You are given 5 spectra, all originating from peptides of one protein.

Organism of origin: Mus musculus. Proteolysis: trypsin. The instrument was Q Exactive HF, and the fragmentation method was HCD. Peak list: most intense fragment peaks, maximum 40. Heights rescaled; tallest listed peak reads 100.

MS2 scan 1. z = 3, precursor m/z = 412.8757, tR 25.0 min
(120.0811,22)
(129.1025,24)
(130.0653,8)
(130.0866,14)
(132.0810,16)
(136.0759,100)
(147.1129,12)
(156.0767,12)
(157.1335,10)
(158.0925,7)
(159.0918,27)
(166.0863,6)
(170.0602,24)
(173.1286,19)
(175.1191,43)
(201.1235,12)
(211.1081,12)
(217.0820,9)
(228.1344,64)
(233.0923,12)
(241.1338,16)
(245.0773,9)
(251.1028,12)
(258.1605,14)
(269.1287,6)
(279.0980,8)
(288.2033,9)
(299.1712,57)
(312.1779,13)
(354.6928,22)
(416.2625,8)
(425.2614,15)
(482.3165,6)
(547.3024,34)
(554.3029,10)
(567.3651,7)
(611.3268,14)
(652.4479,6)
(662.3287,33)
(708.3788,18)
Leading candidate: WVENPGEIHR
Probability: 0.99
Peak assignments: y1-NH3+ 158.0925, imm(W) 159.0918, y1+ 175.1191, a2+ 258.1605, y2+ 312.1779, y6++ 354.6928, y3+ 425.2614, y4+ 554.3029, y5+ 611.3268, y6+ 708.3788

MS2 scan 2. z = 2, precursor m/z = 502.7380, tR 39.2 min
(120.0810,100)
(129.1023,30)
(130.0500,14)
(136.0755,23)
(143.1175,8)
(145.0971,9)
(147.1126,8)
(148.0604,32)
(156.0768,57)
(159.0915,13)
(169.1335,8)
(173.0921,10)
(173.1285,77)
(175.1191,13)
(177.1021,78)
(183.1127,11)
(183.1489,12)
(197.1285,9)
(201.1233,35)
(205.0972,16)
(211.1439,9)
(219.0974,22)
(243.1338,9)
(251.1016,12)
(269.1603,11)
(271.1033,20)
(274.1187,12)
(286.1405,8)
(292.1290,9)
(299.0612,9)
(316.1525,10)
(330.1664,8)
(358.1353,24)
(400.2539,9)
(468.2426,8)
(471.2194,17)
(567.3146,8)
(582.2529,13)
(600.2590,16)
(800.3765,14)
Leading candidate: GFSLELSDH
Probability: 0.99
Peak assignments: imm(F) 120.0810, y1+ 156.0768, int SL-CO 173.1285, a2+ 177.1021, int SL-H2O 183.1127, int SL 201.1233, b2+ 205.0972, int LE 243.1338, y2+ 271.1033, b3-H2O+ 274.1187, b3+ 292.1290, int LSD 316.1525, int SLE 330.1664, y3+ 358.1353, y4+ 471.2194, y5-H2O+ 582.2529, y5+ 600.2590, y7+ 800.3765

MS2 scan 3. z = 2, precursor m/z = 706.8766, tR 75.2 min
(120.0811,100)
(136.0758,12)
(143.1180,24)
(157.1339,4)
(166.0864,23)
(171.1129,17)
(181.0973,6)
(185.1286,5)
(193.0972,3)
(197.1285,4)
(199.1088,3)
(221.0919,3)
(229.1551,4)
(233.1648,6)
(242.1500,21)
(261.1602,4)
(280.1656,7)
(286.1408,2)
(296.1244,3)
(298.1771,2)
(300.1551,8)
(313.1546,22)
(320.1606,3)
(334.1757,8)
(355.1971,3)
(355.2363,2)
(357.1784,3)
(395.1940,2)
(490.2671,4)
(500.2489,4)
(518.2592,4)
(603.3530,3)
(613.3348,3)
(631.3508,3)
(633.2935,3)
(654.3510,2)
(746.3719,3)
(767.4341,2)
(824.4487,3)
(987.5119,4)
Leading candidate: GIALDPTVGYLFF
Probability: 0.99
Peak assignments: imm(F) 120.0811, imm(Y) 136.0758, a2+ 143.1180, int IA-CO 157.1339, y1+ 166.0864, b2+ 171.1129, int PT-H2O 181.0973, int IA 185.1286, int GY-CO 193.0972, int PT 199.1088, int GY 221.0919, int LF-CO 233.1648, b3+ 242.1500, int LF 261.1602, int PTV-H2O 280.1656, int PTV 298.1771, int ALD 300.1551, y2+ 313.1546, int VGY 320.1606, int GYL 334.1757, int PTVG 355.1971, b4+ 355.2363, int PTVGY 518.2592, b8+ 767.4341, b9+ 824.4487, b10+ 987.5119

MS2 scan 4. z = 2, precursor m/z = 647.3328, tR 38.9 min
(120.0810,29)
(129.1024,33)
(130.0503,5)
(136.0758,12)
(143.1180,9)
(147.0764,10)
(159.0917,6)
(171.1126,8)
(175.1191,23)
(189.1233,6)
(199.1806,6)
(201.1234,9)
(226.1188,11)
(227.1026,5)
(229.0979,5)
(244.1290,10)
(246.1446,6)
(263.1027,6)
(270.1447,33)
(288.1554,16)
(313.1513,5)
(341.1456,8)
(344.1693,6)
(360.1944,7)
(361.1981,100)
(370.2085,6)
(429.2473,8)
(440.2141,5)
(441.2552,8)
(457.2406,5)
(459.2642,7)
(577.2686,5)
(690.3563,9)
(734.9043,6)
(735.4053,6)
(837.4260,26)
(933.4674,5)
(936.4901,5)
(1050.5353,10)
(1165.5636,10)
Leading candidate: KDNVFLTDWR
Probability: 0.99
Peak assignments: imm(F) 120.0810, imm(W) 159.0917, y1+ 175.1191, b2-H2O+ 226.1188, b2-NH3+ 227.1026, b2+ 244.1290, b3-NH3+ 341.1456, y2-NH3+ 344.1693, y2+ 361.1981, a4+ 429.2473, b4-NH3+ 440.2141, b4+ 457.2406, y4+ 577.2686, y5+ 690.3563, y6+ 837.4260, b8+ 933.4674, y7+ 936.4901, y8+ 1050.5353, y9+ 1165.5636

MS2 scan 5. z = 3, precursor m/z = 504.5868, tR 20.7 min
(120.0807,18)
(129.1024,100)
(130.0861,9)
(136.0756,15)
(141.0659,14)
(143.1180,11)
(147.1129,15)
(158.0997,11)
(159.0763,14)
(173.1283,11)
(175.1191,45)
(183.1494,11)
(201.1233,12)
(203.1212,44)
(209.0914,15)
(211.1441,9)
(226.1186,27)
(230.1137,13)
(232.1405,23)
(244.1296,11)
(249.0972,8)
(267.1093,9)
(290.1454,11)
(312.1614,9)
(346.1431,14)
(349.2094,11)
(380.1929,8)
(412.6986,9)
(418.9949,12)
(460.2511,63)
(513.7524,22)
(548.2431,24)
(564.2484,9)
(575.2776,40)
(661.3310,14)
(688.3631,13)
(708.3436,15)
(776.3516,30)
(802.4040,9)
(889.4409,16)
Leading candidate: DKIEHSNLDGLDR
Probability: 0.98
Peak assignments: y1+ 175.1191, b2-H2O+ 226.1186, b2+ 244.1296, y2+ 290.1454, b5++ 312.1614, int IEH 380.1929, b7++ 412.6986, y4+ 460.2511, y9++ 513.7524, y5+ 575.2776, y6+ 688.3631, y7+ 802.4040, y8+ 889.4409

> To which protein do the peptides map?
Low-density lipoprotein receptor-related protein 2 (Lrp2, A2ARV4).